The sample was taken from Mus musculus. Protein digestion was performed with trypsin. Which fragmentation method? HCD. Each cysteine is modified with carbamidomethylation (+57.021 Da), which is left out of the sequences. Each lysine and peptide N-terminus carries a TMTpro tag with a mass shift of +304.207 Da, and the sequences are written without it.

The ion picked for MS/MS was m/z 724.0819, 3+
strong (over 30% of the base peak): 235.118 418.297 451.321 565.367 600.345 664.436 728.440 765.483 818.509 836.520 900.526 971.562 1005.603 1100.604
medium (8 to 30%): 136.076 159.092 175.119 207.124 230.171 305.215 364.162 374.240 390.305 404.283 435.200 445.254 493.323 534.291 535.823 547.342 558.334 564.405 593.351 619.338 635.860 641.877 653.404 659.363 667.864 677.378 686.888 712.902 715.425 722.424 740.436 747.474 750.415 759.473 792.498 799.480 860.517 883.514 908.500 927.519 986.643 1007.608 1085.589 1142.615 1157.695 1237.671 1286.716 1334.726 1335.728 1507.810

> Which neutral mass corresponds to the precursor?
Applying (m/z − 1.00728) × 3 yields 2169.224 Da.

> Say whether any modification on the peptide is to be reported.
No modification to report.

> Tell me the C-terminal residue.
It is arginine (R).

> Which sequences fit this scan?
#1 IFVTAPHEATAGIIGVNR 99%

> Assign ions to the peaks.
175.12,y1+
207.12,internal-PH-CO
235.12,internal-PH
305.22,tag ion
364.16,internal-PHE
390.31,a1+
418.30,b1+
435.20,internal-APHE
445.25,y4+
535.82,b7++
558.33,y5+
565.37,b2+
600.35,b8++
619.34,y12++
635.86,b9++
664.44,b3+
667.86,y13++
677.38,b10-H2O++
712.90,b11-H2O++
728.44,y7+
747.47,b4-H2O+
750.42,b12++
765.48,b4+
799.48,y8+
818.51,b5-H2O+
836.52,b5+
900.53,y9+
971.56,y10+
1100.60,y11+
1237.67,y12+
1334.73,y13+
1335.73,y13+ isotope

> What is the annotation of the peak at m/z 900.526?
At m/z 900.526 the ion is y9+, which denotes the last 9 residues (TAGIIGVNR), charge 1+.